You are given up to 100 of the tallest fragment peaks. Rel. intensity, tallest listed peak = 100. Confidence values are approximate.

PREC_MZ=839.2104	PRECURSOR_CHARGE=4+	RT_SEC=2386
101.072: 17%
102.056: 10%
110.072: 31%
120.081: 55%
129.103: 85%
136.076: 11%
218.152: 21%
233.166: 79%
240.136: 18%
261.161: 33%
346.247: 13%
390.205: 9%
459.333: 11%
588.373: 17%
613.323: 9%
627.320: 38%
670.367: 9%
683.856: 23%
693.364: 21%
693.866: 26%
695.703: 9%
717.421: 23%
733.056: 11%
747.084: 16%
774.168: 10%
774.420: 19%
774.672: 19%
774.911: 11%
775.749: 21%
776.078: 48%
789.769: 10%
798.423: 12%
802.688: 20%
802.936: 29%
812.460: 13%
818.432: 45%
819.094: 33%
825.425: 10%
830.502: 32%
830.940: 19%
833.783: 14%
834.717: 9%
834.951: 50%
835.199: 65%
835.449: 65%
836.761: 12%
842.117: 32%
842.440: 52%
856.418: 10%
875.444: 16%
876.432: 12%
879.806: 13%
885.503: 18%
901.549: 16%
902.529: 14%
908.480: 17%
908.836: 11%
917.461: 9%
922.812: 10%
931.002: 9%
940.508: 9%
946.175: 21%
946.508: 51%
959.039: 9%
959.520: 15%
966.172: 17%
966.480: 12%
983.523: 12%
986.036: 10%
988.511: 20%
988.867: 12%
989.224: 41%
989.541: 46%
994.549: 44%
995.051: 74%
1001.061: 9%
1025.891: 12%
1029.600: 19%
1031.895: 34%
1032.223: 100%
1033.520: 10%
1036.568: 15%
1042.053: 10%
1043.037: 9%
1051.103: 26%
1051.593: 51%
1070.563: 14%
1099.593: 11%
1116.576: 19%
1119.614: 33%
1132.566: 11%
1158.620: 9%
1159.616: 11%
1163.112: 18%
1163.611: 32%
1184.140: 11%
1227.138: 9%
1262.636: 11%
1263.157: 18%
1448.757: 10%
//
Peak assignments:
- y2+ +AK, 218.152
- y3+ +K, 346.247
- y4+ +L, 459.333
- y5+ +E, 588.373
- y6+ +E, 717.421
- y7+ +L, 830.502
- y8+ +A, 901.549
- y9+ +Q, 1029.600
- y10+ +E, 1158.620
- y15++, 885.503
- y16++ +F, 959.039
- y17++ +A, 994.549
- y18++ +I, 1051.103
- y19++ +H, 1119.614
- y25+++, 946.175
- y26+++ +K, 988.867
- y27+++ +E, 1031.895
- y27++++, 774.168
- b2+ +FI, 261.161
- b3+ +E, 390.205
- b8+, 875.444
- b9+ +I, 988.511
- b10+ +Q, 1116.576
- b11++ +H, 627.320
- b12++ +I, 683.856
- b18++, 1042.053
- b20++ +LE, 1163.112
- b20+++, 775.749
- b21++ +Q, 1227.138
- b21+++, 818.432
- b22++ +A, 1262.636
- b22+++, 842.117
- b23+++ +L, 879.806
- b24+++ +E, 922.812
- y1-H2O+, 129.103
- y14-H2O++, 798.423
- y17-NH3++, 986.036
- b18-NH3++, 1033.520
- a2+, 233.166
- precursor-H2O++++, 834.717
- precursor-NH3++++, 834.951
- Imm-Q, 101.072
- Imm-E, 102.056
- Imm-H, 110.072
- Imm-F, 120.081
- y27++++ M+1, 774.420
- y27++++ M+2, 774.672
- b20+++ M+1, 776.078
- precursor-NH3++++ M+1, 835.199
- precursor-NH3++++ M+2, 835.449
- y25+++ M+1, 946.508
- y17++ M+1, 995.051
- y27+++ M+1, 1032.223
- y10+ M+1, 1159.616
- b20++ M+1, 1163.611
ID: FIEKNGEGIQHIAFRVENLEQALEELKAK
Confidence: fairly high
Molecular formula: C150H241N41O46
Monoisotopic mass: 3352.7779 Da
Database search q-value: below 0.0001
From protein: Methylmalonyl-CoA epimerase (SAMN02745219_00418, A0A1M6BJE1)
Protein positions: 70-98

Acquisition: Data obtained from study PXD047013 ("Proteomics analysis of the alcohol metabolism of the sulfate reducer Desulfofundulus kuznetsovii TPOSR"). Origin (species): Desulfofundulus sp. TPOSR. Sample conditions: strain: TPOSR (DSM 110707); genome: GCF_011393055.1; material: cells; treatment: lactate (20 mM) as electron donor; time: mid-exponential phase. The peptides come from proteins digested with trypsin. Spectra from Orbitrap Exploris 480, fragmentation method HCD.